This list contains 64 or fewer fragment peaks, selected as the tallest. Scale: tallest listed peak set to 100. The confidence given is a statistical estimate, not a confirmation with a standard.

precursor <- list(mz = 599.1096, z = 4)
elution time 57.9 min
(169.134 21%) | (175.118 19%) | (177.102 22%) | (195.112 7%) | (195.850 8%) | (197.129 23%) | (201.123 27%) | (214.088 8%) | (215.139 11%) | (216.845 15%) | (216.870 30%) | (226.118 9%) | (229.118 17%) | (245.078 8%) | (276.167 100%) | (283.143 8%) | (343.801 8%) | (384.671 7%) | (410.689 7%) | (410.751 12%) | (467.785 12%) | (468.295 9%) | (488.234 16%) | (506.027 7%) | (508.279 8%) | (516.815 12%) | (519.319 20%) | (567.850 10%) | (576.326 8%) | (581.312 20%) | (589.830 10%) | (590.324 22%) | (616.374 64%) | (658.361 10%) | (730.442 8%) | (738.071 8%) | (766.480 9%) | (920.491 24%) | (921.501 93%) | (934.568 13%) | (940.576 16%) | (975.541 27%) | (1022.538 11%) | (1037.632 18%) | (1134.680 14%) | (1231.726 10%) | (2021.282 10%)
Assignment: VEPVLVTKQPAPPPPLEAAALKK [fairly confident, 90%]
Mods: none
Calculated mass: 2392.4094 Da
Mass error: -0.0 ppm
Explained intensity: 24%
Bonds covered: 6 of 22
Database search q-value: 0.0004
Protein: Kinectin (Ktn1, Q61595)
Order taken from the database: V1-E2, P3-A11, P15-L16, E17-K23
Matched peaks:
mz,ion
201.123,a2
229.118,b2
519.319,y10^2
567.850,y11^2
616.374,y12^2
730.442,y7
940.576,y9
1037.632,y10
1134.680,y11
1231.726,y12

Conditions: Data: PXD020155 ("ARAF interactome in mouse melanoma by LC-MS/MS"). Organism(s): Mus musculus. Sample conditions: strain: NRAS-mutated mouse melanoma cells; material: cultured melanoma cells; medium: HAM F-12 with 10% fetal bovine serum; extract: anti-ARAF immunoprecipitation, on-bead tryptic digest. The proteins had been digested by trypsin. The mass spectrometer used was Q Exactive HF-X, with HCD as the fragmentation method.